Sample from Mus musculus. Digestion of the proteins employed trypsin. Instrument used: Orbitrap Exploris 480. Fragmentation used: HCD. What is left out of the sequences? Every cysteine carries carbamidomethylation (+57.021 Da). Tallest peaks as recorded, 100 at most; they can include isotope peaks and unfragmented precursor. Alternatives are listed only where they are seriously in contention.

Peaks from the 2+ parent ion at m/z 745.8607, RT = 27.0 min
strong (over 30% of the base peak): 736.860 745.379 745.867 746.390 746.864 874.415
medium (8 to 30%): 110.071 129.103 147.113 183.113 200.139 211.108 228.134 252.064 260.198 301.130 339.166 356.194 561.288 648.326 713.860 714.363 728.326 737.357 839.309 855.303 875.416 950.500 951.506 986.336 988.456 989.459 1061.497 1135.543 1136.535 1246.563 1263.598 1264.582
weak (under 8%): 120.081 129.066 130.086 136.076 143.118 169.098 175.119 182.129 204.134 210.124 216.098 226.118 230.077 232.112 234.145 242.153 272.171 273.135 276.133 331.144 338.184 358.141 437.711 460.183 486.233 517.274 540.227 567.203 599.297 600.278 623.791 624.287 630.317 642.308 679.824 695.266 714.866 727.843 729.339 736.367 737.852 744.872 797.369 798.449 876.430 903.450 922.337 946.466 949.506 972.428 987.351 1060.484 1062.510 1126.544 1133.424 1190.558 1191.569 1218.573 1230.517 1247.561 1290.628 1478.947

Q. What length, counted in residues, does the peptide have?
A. It has 13 residues.

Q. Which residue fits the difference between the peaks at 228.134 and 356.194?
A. Measured gap 128.060 versus residue mass 128.059: a match to glutamine (Q).

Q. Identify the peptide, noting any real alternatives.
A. QVQFNPESPETSK
How sure: 99%

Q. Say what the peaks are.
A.
- 120.081: imm. F
- 129.103: y1-H2O
- 130.086: y1-NH3
- 147.113: y1
- 200.139: a2
- 210.124: b2-H2O
- 211.108: b2-NH3
- 228.134: b2
- 234.145: y2
- 276.133: int. QF
- 338.184: b3-H2O
- 339.166: b3-NH3
- 356.194: b3
- 437.711: y8++
- 486.233: b4-NH3
- 540.227: int. PESPE
- 561.288: y5
- 599.297: b5-H2O
- 600.278: b5-NH3
- 623.791: y11-NH3++
- 630.317: y6-H2O
- 648.326: y6
- 736.860: precursor-H2O++
- 737.357: precursor-H2O++ M+1
- 737.852: precursor-H2O++ M+2
- 874.415: y8
- 875.416: y8 M+1
- 988.456: y9
- 989.459: y9 M+1
- 1246.563: y11-NH3
- 1247.561: y11-NH3 M+1
- 1263.598: y11

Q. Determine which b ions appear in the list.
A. b2 and b3.